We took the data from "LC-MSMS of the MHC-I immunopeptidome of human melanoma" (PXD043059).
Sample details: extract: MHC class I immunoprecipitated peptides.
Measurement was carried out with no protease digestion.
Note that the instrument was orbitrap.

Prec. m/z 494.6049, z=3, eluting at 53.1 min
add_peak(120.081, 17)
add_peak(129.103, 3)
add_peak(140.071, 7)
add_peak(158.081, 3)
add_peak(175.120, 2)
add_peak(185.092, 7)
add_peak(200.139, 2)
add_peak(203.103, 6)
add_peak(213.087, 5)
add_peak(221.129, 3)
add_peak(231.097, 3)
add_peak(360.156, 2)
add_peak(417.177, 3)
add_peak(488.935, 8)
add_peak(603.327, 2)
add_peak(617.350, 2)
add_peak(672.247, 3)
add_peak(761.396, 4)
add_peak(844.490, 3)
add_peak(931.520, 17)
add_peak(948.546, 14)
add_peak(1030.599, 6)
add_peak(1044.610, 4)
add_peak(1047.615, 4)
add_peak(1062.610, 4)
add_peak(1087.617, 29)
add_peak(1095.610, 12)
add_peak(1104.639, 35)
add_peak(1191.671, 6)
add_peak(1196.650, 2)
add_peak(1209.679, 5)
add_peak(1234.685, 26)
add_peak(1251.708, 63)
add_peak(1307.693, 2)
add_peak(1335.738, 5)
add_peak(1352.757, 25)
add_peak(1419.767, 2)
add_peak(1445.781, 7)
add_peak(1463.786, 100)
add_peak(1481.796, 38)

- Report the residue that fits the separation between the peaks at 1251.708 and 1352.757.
  Subtraction gives 101.049, which matches the residue mass of threonine (T) (101.048).

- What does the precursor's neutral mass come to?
  1480.793 Da, where the mass equals 3 times (m/z − 1.00728).

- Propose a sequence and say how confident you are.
  ETFGVSGRFLRGR
Confidence: 0.99

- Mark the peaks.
  120.081 = imm. F, 175.120 = y1, 203.103 = a2, 213.087 = b2-H2O, 231.097 = b2, 360.156 = b3-H2O, 417.177 = b4-H2O, 488.935 = prec-NH3^3, 617.350 = y11-H2O^2, 844.490 = y7-NH3, 931.520 = y8-NH3, 948.546 = y8, 1030.599 = y9-NH3, 1047.615 = y9, 1087.617 = y10-NH3, 1104.639 = y10, 1234.685 = y11-NH3, 1251.708 = y11, 1307.693 = b12, 1335.738 = y12-NH3, 1352.757 = y12, 1481.796 = prec

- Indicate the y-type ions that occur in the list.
  y1, y8, y9, y10, y11 and y12.

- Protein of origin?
  Protein LSM14 homolog B (LSM14B, Q9BX40), residues 344 to 356.

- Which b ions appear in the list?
  b2 and b12.

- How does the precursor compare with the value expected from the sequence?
  Using the theoretical m/z of 494.6039, one obtains an error of +2.0 ppm.